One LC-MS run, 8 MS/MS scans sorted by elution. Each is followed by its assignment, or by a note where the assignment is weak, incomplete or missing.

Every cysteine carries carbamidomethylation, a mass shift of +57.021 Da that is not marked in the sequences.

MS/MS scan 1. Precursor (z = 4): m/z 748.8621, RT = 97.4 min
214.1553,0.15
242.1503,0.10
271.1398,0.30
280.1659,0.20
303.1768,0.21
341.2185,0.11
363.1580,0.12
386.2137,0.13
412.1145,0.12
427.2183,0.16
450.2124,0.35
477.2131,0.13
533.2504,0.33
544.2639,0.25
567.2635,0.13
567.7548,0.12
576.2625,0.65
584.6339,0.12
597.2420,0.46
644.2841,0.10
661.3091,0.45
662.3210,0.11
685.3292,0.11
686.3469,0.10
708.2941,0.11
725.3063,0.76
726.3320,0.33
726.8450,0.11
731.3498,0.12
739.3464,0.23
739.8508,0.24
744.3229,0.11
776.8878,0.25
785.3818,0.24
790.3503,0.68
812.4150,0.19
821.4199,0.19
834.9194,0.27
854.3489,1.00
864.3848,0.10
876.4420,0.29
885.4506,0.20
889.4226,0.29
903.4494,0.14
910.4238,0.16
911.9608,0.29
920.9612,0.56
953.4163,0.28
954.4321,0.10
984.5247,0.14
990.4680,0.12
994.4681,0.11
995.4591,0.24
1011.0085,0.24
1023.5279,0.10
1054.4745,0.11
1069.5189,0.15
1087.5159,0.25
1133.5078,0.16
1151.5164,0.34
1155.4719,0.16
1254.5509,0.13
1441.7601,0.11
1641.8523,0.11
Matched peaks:
| m/z | ion |
|---|---|
| 726.3320 | y5 |
| 954.4321 | y7 |
| 271.1398 | b3 |
| 744.3229 | b7 |
| 785.3818 | b14++ |
| 834.9194 | b15++ |
| 885.4506 | b16++ |
| 920.9612 | b17++ |
| 776.8878 | b14-NH3++ |
| 876.4420 | b16-H2O++ |
| 911.9608 | b17-H2O++ |
| 1011.0085 | b19-H2O++ |
| 427.2183 | internal-PTVE |
Proposed sequence: AQAETNEIKGHYLNVTAPTVEEM(ox)M(ox)KR (prob. 90%)

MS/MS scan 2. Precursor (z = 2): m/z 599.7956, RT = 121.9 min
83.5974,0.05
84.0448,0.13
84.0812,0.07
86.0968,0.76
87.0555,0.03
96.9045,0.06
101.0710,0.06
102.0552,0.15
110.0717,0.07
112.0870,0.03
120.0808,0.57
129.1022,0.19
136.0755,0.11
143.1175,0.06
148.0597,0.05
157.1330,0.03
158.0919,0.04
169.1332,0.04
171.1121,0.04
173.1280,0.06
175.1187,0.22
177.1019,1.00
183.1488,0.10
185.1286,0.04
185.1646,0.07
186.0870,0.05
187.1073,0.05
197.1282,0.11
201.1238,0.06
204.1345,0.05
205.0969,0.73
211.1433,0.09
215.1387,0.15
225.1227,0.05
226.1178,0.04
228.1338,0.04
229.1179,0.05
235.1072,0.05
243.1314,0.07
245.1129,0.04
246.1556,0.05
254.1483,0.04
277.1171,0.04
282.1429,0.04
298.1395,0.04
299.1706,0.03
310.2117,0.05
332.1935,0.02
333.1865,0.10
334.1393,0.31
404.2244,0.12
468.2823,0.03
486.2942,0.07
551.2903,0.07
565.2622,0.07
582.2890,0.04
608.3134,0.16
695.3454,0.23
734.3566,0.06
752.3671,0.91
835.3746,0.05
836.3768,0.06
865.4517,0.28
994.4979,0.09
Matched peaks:
| m/z | ion |
|---|---|
| 175.1187 | y1 |
| 333.1865 | y3 |
| 404.2244 | y4 |
| 551.2903 | y5 |
| 608.3134 | y6 |
| 695.3454 | y7 |
| 752.3671 | y8 |
| 865.4517 | y9 |
| 994.4979 | y10 |
| 205.0969 | b2 |
| 334.1393 | b3 |
| 158.0919 | y1-NH3 |
| 734.3566 | y8-H2O |
| 177.1019 | a2 |
| 143.1175 | internal-IG-CO |
| 171.1121 | internal-IG |
| 215.1387 | internal-EI-CO |
| 225.1227 | internal-EI-H2O |
| 243.1314 | internal-EI |
| 277.1171 | internal-FE |
| 84.0448 | imm E-H2O |
| 86.0968 | imm L/I |
| 102.0552 | imm E |
| 112.0870 | imm R-NH3 |
| 120.0808 | imm F |
Proposed sequence: GFEIGSGFAGTR (prob. 99%)

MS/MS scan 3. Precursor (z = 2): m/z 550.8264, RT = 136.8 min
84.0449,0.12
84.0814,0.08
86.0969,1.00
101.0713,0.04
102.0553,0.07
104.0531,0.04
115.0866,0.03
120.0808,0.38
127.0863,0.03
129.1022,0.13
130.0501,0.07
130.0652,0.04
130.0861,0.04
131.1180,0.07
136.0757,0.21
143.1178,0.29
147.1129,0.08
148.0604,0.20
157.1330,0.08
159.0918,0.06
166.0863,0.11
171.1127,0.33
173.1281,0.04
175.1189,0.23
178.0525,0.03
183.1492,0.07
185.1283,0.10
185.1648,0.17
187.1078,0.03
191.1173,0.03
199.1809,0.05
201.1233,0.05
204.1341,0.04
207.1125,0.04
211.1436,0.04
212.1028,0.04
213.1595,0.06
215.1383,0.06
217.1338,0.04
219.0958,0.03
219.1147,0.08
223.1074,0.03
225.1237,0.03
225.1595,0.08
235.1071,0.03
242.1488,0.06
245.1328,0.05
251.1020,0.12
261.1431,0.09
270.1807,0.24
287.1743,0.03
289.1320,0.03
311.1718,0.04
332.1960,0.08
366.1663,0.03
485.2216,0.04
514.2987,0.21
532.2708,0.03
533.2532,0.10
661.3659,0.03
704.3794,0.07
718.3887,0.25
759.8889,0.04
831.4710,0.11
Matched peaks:
| m/z | ion |
|---|---|
| 147.1129 | y1 |
| 204.1341 | y2 |
| 514.2987 | y5 |
| 661.3659 | y6 |
| 718.3887 | y7 |
| 831.4710 | y8 |
| 171.1127 | b2 |
| 270.1807 | b3 |
| 129.1022 | y1-H2O |
| 130.0861 | y1-NH3 |
| 187.1078 | y2-NH3 |
| 143.1178 | a2 |
| 185.1648 | internal-VI-CO |
| 212.1028 | internal-PN |
| 213.1595 | internal-VI |
| 311.1718 | internal-PNV |
| 84.0814 | imm K-NH3 |
| 86.0969 | imm L/I |
| 120.0808 | imm F |
Proposed sequence: AVVIGFPNVGK (prob. 50%); AVVLGFPNVGK (prob. 50%)

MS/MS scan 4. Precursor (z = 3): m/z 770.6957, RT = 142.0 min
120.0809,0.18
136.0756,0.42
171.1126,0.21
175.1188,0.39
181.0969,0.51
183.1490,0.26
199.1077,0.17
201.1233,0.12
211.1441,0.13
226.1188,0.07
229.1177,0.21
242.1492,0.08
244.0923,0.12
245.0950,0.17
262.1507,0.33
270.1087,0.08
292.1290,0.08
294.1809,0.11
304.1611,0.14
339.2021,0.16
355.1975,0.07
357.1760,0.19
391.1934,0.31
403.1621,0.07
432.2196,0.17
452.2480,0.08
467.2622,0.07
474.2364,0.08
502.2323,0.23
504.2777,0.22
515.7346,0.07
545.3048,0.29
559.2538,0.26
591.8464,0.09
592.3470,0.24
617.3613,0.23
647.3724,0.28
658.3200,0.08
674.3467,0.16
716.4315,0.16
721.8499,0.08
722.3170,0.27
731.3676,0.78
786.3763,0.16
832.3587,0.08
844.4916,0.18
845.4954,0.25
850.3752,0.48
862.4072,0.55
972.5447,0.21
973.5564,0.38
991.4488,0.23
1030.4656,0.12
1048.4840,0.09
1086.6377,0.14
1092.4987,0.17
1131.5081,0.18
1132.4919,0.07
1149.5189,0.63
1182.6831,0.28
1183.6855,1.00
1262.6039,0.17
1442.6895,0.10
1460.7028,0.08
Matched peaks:
| m/z | ion |
|---|---|
| 175.1188 | y1 |
| 304.1611 | y2 |
| 432.2196 | y3 |
| 545.3048 | y4 |
| 674.3467 | y5 |
| 731.3676 | y6 |
| 862.4072 | y7 |
| 991.4488 | y8 |
| 1092.4987 | y9 |
| 1149.5189 | y10 |
| 1262.6039 | y11 |
| 1460.7028 | y13 |
| 245.0950 | b2 |
| 403.1621 | b4 |
| 502.2323 | b5 |
| 559.2538 | b6 |
| 722.3170 | b7 |
| 850.3752 | b8 |
| 1048.4840 | b10 |
| 1131.5081 | y10-H2O |
| 1132.4919 | y10-NH3 |
| 1442.6895 | y13-H2O |
| 721.8499 | y13-H2O++ |
| 786.3763 | y14-NH3++ |
| 181.0969 | b2-CH4SO |
| 658.3200 | b7-CH4SO |
| 832.3587 | b8-H2O |
| 1030.4656 | b10-H2O |
| 474.2364 | a5 |
| 171.1126 | internal-AV |
| 199.1077 | internal-PT |
| 226.1188 | internal-QP |
| 242.1492 | internal-LQ |
| 292.1290 | internal-YQ |
| 355.1975 | internal-PSAV |
| 136.0756 | imm Y |
Proposed sequence: M(ox)PSAVGYQPTLGTEMGELQER (prob. 99%)

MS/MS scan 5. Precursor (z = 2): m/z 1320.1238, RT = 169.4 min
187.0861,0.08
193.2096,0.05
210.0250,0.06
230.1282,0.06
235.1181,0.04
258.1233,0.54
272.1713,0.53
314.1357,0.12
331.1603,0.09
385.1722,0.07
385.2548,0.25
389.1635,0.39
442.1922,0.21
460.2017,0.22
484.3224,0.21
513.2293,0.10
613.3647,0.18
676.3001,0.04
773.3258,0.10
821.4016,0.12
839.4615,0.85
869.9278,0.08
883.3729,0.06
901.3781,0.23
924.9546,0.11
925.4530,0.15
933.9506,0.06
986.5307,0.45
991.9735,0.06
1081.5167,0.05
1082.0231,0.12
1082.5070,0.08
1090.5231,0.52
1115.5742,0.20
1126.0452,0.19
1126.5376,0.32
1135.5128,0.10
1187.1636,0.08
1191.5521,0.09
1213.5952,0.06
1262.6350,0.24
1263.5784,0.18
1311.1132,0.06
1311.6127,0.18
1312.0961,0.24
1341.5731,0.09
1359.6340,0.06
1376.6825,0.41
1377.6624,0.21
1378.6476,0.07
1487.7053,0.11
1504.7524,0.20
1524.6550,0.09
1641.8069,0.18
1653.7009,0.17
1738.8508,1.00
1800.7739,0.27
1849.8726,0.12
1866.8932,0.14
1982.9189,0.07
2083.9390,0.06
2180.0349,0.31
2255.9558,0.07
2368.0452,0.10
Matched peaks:
| m/z | ion |
|---|---|
| 272.1713 | y2 |
| 385.2548 | y3 |
| 484.3224 | y4 |
| 613.3647 | y5 |
| 839.4615 | y7 |
| 986.5307 | y8 |
| 1115.5742 | y9 |
| 1262.6350 | y10 |
| 1376.6825 | y11 |
| 1504.7524 | y12 |
| 1641.8069 | y13 |
| 821.4016 | y13++ |
| 1738.8508 | y14 |
| 869.9278 | y14++ |
| 1866.8932 | y15 |
| 933.9506 | y15++ |
| 2180.0349 | y18 |
| 1090.5231 | y18++ |
| 1126.0452 | y19++ |
| 1191.5521 | y20++ |
| 258.1233 | b2 |
| 389.1635 | b3 |
| 460.2017 | b4 |
| 773.3258 | b7 |
| 901.3781 | b8 |
| 1135.5128 | b10 |
| 1524.6550 | b13 |
| 1653.7009 | b14 |
| 1800.7739 | b15 |
| 2368.0452 | b20 |
| 1359.6340 | y11-NH3 |
| 1487.7053 | y12-NH3 |
| 1849.8726 | y15-NH3 |
| 924.9546 | y15-H2O++ |
| 925.4530 | y15-NH3++ |
| 1081.5167 | y18-H2O++ |
| 1082.0231 | y18-NH3++ |
| 442.1922 | b4-H2O |
| 883.3729 | b8-H2O |
| 230.1282 | a2 |
| 1311.1132 | prec-H2O++ |
| 1311.6127 | prec-NH3++ |
| 235.1181 | internal-PH |
| 314.1357 | internal-PTD |
| 385.1722 | internal-APTD |
| 676.3001 | internal-PTDQPH |
| 1126.5376 | y19++ M+1 |
Proposed sequence: AWMAPTDQPHQNFEFPEEVLPR (prob. 99%)

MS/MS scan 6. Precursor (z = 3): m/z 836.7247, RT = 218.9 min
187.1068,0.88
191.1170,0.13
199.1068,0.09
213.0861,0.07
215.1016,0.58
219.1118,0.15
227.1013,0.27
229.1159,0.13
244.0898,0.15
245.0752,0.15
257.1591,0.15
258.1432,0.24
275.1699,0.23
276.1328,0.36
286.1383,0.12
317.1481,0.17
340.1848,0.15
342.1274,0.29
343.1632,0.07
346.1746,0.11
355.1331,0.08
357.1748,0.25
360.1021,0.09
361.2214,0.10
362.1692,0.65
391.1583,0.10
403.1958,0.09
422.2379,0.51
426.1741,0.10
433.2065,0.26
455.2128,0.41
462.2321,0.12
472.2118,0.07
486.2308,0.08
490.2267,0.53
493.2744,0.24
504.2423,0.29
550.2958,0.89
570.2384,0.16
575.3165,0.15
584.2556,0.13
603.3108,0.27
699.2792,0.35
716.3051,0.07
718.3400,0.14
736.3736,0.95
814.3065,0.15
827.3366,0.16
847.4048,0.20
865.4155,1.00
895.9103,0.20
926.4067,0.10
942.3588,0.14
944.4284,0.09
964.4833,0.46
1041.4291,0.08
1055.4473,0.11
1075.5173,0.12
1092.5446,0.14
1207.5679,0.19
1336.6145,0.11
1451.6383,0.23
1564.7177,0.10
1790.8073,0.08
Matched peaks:
| m/z | ion |
|---|---|
| 275.1699 | y2 |
| 422.2379 | y3 |
| 493.2744 | y4 |
| 550.2958 | y5 |
| 736.3736 | y6 |
| 865.4155 | y7 |
| 964.4833 | y8 |
| 1092.5446 | y9 |
| 1207.5679 | y10 |
| 1336.6145 | y11 |
| 1451.6383 | y12 |
| 1564.7177 | y13 |
| 1790.8073 | y15 |
| 895.9103 | y15++ |
| 215.1016 | b2 |
| 362.1692 | b3 |
| 433.2065 | b4 |
| 490.2267 | b5 |
| 603.3108 | b6 |
| 718.3400 | b7 |
| 944.4284 | b9 |
| 257.1591 | y2-H2O |
| 258.1432 | y2-NH3 |
| 847.4048 | y7-H2O |
| 1075.5173 | y9-NH3 |
| 472.2118 | b5-H2O |
| 187.1068 | a2 |
| 462.2321 | a5 |
| 575.3165 | a6 |
| 191.1170 | internal-FA-CO |
| 199.1068 | internal-PE-CO |
| 213.0861 | internal-DP |
| 219.1118 | internal-FA |
| 227.1013 | internal-PE |
| 229.1159 | internal-ID |
| 244.0898 | internal-DQ |
| 245.0752 | internal-DE |
| 276.1328 | internal-FQ |
| 286.1383 | internal-GID |
| 340.1848 | internal-PEL |
| 342.1274 | internal-DPE |
| 357.1748 | internal-QVE |
| 360.1021 | internal-DED |
| 455.2128 | internal-IDPE |
| 584.2556 | internal-PELDE |
| 699.2792 | internal-PELDED |
Proposed sequence: DVFAGIDPELDEDQVEWGAFQK (prob. 99%)

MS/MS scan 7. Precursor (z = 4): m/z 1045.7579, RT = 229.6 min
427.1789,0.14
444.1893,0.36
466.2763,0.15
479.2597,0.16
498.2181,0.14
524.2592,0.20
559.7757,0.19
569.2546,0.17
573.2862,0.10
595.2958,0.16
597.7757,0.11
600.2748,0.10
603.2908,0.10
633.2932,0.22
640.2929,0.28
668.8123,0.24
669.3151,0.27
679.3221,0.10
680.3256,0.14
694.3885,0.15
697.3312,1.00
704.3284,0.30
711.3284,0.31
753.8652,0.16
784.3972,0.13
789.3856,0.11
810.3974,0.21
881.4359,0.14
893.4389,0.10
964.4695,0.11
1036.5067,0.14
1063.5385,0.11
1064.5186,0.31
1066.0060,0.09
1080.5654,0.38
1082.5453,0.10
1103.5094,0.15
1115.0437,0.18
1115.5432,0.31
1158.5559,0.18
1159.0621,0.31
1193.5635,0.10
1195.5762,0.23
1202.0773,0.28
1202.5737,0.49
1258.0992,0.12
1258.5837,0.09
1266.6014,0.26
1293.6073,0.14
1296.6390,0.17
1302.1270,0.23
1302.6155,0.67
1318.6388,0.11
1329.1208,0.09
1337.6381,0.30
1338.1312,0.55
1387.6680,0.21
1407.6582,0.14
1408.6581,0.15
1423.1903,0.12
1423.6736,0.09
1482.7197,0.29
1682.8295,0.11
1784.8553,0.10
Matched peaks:
| m/z | ion |
|---|---|
| 466.2763 | y3 |
| 694.3885 | y5 |
| 1080.5654 | y9 |
| 1195.5762 | y10 |
| 1296.6390 | y11 |
| 1482.7197 | y12 |
| 1682.8295 | y14 |
| 595.2958 | y15+++ |
| 1064.5186 | y18++ |
| 1115.0437 | y19++ |
| 1158.5559 | y20++ |
| 1202.0773 | y21++ |
| 1266.6014 | y22++ |
| 1302.1270 | y23++ |
| 1337.6381 | y24++ |
| 444.1893 | b4 |
| 697.3312 | b7 |
| 1407.6582 | b15 |
| 893.4389 | y7-NH3 |
| 1063.5385 | y9-NH3 |
| 1193.5635 | y21-NH3++ |
| 1258.0992 | y22-NH3++ |
| 1293.6073 | y23-NH3++ |
| 1329.1208 | y24-NH3++ |
| 679.3221 | b7-H2O |
| 427.1789 | internal-PAEE |
| 479.2597 | internal-PQPGV |
| 498.2181 | internal-PAEEA |
| 569.2546 | internal-PAEEAA |
| 1115.5432 | y19++ M+1 |
| 1159.0621 | y20++ M+1 |
| 1202.5737 | y21++ M+1 |
| 1338.1312 | y24++ M+1 |
| 1408.6581 | b15 M+1 |
Proposed sequence: MSPQPGVPAEEAAAAVAAESSTGTWTTVWTDGLTDLDRYK (prob. 90%)

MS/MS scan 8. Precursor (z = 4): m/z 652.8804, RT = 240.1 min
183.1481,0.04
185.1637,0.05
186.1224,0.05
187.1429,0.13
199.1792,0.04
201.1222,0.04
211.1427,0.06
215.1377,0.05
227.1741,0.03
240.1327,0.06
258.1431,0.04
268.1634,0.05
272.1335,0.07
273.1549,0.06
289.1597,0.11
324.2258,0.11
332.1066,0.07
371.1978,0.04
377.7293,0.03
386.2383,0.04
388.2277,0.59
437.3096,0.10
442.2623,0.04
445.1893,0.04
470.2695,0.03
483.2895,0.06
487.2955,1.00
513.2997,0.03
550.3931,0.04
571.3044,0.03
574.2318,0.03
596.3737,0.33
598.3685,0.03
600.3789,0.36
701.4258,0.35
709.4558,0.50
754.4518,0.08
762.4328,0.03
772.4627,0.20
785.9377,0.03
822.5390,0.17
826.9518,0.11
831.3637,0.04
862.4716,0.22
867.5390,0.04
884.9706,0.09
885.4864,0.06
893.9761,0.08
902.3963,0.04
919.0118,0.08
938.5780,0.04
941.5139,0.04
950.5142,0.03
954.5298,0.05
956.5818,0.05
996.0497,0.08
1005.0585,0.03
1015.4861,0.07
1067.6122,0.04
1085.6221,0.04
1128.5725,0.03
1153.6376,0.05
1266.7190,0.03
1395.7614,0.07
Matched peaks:
| m/z | ion |
|---|---|
| 289.1597 | y2 |
| 388.2277 | y3 |
| 487.2955 | y4 |
| 600.3789 | y5 |
| 701.4258 | y6 |
| 772.4627 | y7 |
| 956.5818 | y9 |
| 1085.6221 | y10 |
| 785.9377 | y14++ |
| 893.9761 | y16++ |
| 950.5142 | y17++ |
| 273.1549 | b3 |
| 483.2895 | b5 |
| 596.3737 | b6 |
| 709.4558 | b7 |
| 822.5390 | b8 |
| 1153.6376 | b11 |
| 1266.7190 | b12 |
| 1395.7614 | b13 |
| 762.4328 | b14++ |
| 826.9518 | b15++ |
| 862.4716 | b16++ |
| 919.0118 | b17++ |
| 954.5298 | b18++ |
| 1005.0585 | b19++ |
| 272.1335 | y2-NH3 |
| 371.1978 | y3-NH3 |
| 470.2695 | y4-NH3 |
| 754.4518 | y7-H2O |
| 377.7293 | y7-H2O++ |
| 867.5390 | y8-H2O |
| 938.5780 | y9-H2O |
| 1067.6122 | y10-H2O |
| 884.9706 | y16-H2O++ |
| 941.5139 | y17-H2O++ |
| 996.0497 | b19-H2O++ |
| 183.1481 | internal-PL-CO |
| 186.1224 | internal-GK |
| 187.1429 | internal-TL-CO |
| 199.1792 | internal-LL-CO |
| 201.1222 | internal-IS |
| 211.1427 | internal-PL |
| 215.1377 | internal-TL |
| 227.1741 | internal-LL |
| 240.1327 | internal-EK-H2O |
| 258.1431 | internal-EK |
| 324.2258 | internal-PLL |
| 332.1066 | internal-SED |
| 437.3096 | internal-PLLI |
| 442.2623 | internal-KEAL |
| 445.1893 | internal-ISED |
| 550.3931 | internal-PLLII |
Proposed sequence: SGKPLLIISEDIEKEALATLVVNR (prob. 99%)

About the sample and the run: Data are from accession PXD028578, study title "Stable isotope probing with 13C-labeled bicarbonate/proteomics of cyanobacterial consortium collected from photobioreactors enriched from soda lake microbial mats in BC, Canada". Species of origin: Phormidium sp. OSCR. Stable isotope probing with 13C-bicarbonate combined with metaproteomics was used to follow carbon transfer from the cyanobacterium Candidatus Phormidium alkaliphilum to heterotrophic members of an alkaliphilic soda-lake consortium. Cultures from a stirred photobioreactor received 2% 13C bicarbonate under a 16:8 h light:dark cycle. Samples were taken initially and at the end of each day and night over two days. Recorded for this sample: material: cell pellet; treatment: 13C-bicarbonate (2% 13C); setting: stirred photobioreactor, 16:8 h light:dark. Digestion was done with trypsin. Acquisition details: instrument Q Exactive, fragmentation HCD.